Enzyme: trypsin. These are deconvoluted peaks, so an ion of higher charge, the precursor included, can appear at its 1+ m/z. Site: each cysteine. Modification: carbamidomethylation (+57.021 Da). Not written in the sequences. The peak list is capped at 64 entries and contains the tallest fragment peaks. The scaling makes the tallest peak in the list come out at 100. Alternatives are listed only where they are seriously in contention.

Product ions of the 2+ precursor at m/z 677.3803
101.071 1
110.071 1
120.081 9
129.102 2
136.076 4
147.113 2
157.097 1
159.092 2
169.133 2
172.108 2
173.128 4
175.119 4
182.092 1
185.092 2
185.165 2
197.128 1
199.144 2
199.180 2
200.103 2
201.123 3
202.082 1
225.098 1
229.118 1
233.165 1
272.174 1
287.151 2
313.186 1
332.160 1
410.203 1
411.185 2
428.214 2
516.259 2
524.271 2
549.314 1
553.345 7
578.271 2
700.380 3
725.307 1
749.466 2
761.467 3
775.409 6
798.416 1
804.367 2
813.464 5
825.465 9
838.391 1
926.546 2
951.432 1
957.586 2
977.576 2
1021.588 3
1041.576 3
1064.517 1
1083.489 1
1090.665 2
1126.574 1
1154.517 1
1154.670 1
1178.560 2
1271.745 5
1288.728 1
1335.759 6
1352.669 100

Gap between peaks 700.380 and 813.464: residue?
The residue mass of leucine or isoleucine (L/I) is 113.084, which matches the gap of 113.084.

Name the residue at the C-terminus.
Arginine (R)

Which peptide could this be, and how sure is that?
QALDILM[Oxidation]PALPR
Match confidence: confident, 99%
Lower-ranked matches: none

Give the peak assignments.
{"a1": 101.07, "a2": 172.11, "y1": 175.12, "b2-H2O": 182.09, "b2": 200.10, "y2": 272.17, "b3": 313.19, "b4-H2O": 410.20, "b4-NH3": 411.19, "b4": 428.21, "b5-NH3": 524.27, "y5": 553.35, "y6": 700.38, "y7-CH4SO": 749.47, "y7": 813.46, "y8": 926.55, "y9-CH4SO": 977.58, "y9": 1041.58, "y10-CH4SO": 1090.67}

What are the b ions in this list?
b2, b3 and b4.

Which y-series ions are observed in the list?
y1, y2, y5, y6, y7, y8 and y9.